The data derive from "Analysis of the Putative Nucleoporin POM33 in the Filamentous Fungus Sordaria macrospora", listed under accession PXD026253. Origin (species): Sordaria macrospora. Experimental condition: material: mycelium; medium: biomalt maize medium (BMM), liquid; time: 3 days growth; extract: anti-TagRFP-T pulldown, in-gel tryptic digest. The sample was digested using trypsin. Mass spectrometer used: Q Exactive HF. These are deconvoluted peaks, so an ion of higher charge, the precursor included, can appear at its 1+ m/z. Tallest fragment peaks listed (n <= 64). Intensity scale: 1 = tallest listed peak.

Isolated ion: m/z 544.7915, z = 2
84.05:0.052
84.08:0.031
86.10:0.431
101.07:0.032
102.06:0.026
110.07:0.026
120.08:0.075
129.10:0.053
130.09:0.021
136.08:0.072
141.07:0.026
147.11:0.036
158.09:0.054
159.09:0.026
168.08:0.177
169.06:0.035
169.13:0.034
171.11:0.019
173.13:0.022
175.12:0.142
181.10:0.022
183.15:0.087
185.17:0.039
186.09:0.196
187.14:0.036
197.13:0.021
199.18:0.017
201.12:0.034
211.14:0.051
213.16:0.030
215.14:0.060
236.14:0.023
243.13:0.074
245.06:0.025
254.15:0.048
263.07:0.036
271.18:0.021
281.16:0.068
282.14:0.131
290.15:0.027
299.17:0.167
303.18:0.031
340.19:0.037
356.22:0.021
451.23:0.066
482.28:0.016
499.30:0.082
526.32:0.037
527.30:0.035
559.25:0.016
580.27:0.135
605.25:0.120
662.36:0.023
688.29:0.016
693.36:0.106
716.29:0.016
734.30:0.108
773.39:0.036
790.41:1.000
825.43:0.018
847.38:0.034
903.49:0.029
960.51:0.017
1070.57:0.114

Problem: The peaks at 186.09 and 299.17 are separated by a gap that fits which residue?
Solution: It works out to 113.08, which fits leucine or isoleucine (L/I) (residue mass 113.08).

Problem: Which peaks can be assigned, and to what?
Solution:
y6 790.41
immonium L/I 86.10
b2 186.09
b2-H2O 168.08
b3 299.17
y1 175.12
y4 580.27
b3-NH3 282.14
y5 693.36
int IP-CO 183.15
immonium F 120.08
int LE 243.13
b3-H2O 281.16
y3 451.23
int LE-CO 215.14
a2 158.09
immonium E-H2O 84.05
int IP 211.14
int PLE 340.19
y6-NH3 773.39
b2-NH3 169.06
a1 101.07
y7 903.49
immonium E 102.06
a3 271.18
int GI 171.11
y8 960.51

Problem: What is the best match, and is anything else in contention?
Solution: QGIPLEFER (secure, 99%)

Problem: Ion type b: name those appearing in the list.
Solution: b2 and b3.